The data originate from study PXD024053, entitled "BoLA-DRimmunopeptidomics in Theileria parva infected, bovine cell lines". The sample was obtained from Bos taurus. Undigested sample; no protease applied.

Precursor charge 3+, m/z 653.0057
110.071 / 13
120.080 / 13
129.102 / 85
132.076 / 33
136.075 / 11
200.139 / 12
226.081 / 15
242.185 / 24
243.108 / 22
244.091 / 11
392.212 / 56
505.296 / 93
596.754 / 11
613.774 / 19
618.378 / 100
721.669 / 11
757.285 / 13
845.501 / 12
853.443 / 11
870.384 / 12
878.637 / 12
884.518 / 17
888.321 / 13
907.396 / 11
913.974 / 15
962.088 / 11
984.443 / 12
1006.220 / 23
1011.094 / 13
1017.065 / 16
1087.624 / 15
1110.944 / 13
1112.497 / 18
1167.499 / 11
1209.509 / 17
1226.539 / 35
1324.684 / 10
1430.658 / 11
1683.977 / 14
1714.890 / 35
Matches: {"NQDDFHLLENIILKTSG": 0.99}
Modifications: none; Elemental formula: C86H137N23O29; Bond coverage: 8 of 16; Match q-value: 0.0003; Taxon: Bos taurus; Residues whose order the peaks leave open: N1-Q2, D3-H6, L8-E9, K14-G17
What each peak is: y4 392.212, y5 505.296, y6 618.378, y8 845.501, y10 1087.624, y15 1714.890, b2 243.108, b6 757.285, b9 1112.497, b10 1226.539, b10^2 613.774, b2-NH3 226.081, b10-NH3 1209.509, int. LK 242.185, int. QD 244.091, imm(H) 110.071, imm(F) 120.080